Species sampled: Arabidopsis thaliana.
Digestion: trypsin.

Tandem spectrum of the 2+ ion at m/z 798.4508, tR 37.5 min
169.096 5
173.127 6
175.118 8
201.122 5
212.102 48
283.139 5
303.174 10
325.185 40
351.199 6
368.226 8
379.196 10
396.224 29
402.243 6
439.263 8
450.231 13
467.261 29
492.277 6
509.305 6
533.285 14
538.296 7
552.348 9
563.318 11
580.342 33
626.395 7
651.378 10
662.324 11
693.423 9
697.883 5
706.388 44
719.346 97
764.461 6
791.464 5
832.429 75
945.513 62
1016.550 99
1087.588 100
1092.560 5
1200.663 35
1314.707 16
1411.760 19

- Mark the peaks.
  175.12 [y1 +R], 303.17 [y3 +GA], 402.24 [y4 +V], 533.29 [y5 +M], 662.32 [y6 +E], 719.35 [y7 +G], 832.43 [y8 +I], 945.51 [y9 +L], 1016.55 [y10 +A], 1087.59 [y11 +A], 1200.66 [y12 +L], 1314.71 [y13 +N], 1411.76 [y14 +P], 706.39 [y14^2], 396.22 [b4], 509.31 [b5 +L], 580.34 [b6 +A], 651.38 [b7 +A], 764.46 [b8 +L], 379.20 [b4-NH3], 492.28 [b5-NH3], 563.32 [b6-NH3], 368.23 [a4], 552.35 [a6], 169.10 [internal AP], 212.10 [internal PN], 283.14 [internal APN], 325.19 [internal PNL], 467.26 [internal PNLAA]

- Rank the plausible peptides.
  IAPNLAALIGEMVGAR - 99%

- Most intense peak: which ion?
  The peak at m/z 1087.588 comes from y11, that is, the last 11 residues (AALIGEMVGAR), charge 1+.

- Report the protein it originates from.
  Nucleolar protein 56 (AT9943_LOCUS4049, A0A7G2E185), residues 1383 to 1398 (shared; other genes: 4).